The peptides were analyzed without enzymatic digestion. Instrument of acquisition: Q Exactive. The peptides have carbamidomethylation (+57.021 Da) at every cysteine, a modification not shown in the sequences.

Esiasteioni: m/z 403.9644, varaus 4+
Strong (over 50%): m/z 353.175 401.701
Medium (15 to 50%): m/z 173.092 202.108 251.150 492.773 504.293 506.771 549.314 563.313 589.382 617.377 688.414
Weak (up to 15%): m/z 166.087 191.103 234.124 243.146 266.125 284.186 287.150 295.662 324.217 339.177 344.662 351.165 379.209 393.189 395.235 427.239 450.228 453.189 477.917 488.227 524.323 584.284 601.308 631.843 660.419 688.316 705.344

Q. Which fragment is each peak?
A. 166.087 [y1]; 351.165 [y3]; 488.227 [y4]; 601.308 [y5]; 705.344 [b5]; 353.175 [b5++]; 401.701 [b6++]; 450.228 [b7++]; 506.771 [b8++]; 563.313 [b9++]; 631.843 [b10++]; 584.284 [y5-NH3]; 287.150 [b4-H2O++]; 688.316 [b5-NH3]; 344.662 [b5-NH3++]; 393.189 [b6-NH3++]; 251.150 [int. IH]; 266.125 [int. HQ]; 379.209 [int. IHQ]

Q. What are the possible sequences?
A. DRRYNPPIIHQGF
ID confidence: confident, 99%
Alternative assignments: none close

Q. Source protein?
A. C-C motif chemokine 6 (Ccl6, P27784, Mus musculus), residues 31 to 43.

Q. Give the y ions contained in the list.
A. y1, y3, y4 and y5.

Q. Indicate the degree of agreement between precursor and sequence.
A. Since the calculated m/z is 403.9640, the error works out to +0.9 ppm.